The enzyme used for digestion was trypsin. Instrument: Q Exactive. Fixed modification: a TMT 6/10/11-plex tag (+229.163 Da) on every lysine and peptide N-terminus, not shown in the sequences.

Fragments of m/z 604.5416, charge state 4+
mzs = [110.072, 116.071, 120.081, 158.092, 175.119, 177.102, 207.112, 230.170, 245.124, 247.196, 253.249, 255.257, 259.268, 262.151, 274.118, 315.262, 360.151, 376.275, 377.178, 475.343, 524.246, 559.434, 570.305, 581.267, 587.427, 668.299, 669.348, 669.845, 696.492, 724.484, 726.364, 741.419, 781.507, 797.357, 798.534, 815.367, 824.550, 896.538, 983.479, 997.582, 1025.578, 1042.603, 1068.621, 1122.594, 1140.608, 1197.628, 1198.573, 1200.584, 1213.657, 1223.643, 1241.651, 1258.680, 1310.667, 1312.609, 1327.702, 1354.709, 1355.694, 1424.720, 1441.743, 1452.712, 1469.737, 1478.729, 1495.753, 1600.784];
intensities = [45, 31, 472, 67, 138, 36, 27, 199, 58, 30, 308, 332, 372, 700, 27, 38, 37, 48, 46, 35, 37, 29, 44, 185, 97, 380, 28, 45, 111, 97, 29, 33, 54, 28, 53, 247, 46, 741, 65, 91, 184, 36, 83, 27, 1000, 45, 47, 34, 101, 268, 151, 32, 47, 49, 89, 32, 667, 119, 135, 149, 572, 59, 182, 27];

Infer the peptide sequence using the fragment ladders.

Since the precursor at m/z 604.5416 has charge 4+, its neutral mass is 2414.137 Da.

From a start of water plus a proton (19.018), the y ions read from the C-terminal end:
y1 175.119: +156.101 = R
y2 262.151: +87.032 = S
y3 377.178: +115.027 = D
y4 524.246: +147.068 = F
y5 581.267: +57.021 = G
y6 668.299: +87.032 = S
y7 815.367: +147.068 = F
Last y ion to whole peptide (MH+): 1599.78 = a stretch of undetermined residues

b series, N-terminal end first, starting from the mass of a proton (1.007):
b1 587.427: +586.420 = K(+229.16) with the terminal +229.16
b2 724.484: +137.057 = H
b3 781.507: +57.023 = G
b4 896.538: +115.031 = D
b5 1025.578: +129.040 = E
b6 1140.608: +115.030 = D
b7 1241.651: +101.043 = T
b8 1355.694: +114.043 = N
b9 1469.737: +114.043 = N
b10 1600.784: +131.047 = M

Result: KHGDEDTNNMFSGFDSR, 2414.133 Da (calculated).

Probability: 99%
Fragment annotation:
175.12: y1
262.15: y2
377.18: y3
524.25: y4
581.27: y5
668.30: y6
815.37: y7
587.43: b1
724.48: b2
781.51: b3
896.54: b4
1025.58: b5
1140.61: b6
1241.65: b7
1355.69: b8
1469.74: b9
1600.78: b10
158.09: y1-NH3
245.12: y2-NH3
360.15: y3-NH3
797.36: y7-H2O
1122.59: b6-H2O
1223.64: b7-H2O
669.35: b8-H2O++
1452.71: b9-NH3
726.36: b9-H2O++
559.43: a1
696.49: a2
997.58: a5
1213.66: a7
1327.70: a8
1441.74: a9
110.07: Imm-H
120.08: Imm-F
230.17: whole tag
669.85: b8-H2O++ 13C